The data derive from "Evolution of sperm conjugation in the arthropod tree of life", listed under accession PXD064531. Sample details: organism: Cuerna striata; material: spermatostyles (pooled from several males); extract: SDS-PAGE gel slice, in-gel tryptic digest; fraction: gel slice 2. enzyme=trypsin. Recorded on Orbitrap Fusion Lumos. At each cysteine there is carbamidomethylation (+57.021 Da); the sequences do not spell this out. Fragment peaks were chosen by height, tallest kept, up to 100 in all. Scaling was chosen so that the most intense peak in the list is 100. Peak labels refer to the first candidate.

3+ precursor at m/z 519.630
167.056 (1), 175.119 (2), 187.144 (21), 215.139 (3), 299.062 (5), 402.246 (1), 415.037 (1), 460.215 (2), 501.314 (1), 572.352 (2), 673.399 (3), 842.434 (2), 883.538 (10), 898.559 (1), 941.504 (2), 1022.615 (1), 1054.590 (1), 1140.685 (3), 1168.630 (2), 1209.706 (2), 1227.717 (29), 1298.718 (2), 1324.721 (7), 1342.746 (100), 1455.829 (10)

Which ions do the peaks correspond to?
175.119 (y1+ +R), 402.246 (y3+ +LN), 501.314 (y4+ +V), 572.352 (y5+ +A), 673.399 (y6+ +T), 883.538 (y8+ +PI), 1140.685 (y10+ +TR), 1227.717 (y11+ +S), 1342.746 (y12+ +D), 1455.829 (y13+ +L), 215.139 (b2+ +TL), 1022.615 (y9-NH3+), 1209.706 (y11-H2O+), 187.144 (a2+), 460.215 (int(DSTR))

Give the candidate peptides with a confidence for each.
TLDSTRPITAVLNR
Reliability: very high

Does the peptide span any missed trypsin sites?
No.

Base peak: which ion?
m/z 1342.746 is identified as y12+, representing the last 12 residues (DSTRPITAVLNR), charge 1+.

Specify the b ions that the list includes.
b2.

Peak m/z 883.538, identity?
That peak, m/z 883.538, is y8+: the last 8 residues (PITAVLNR), charge 1+.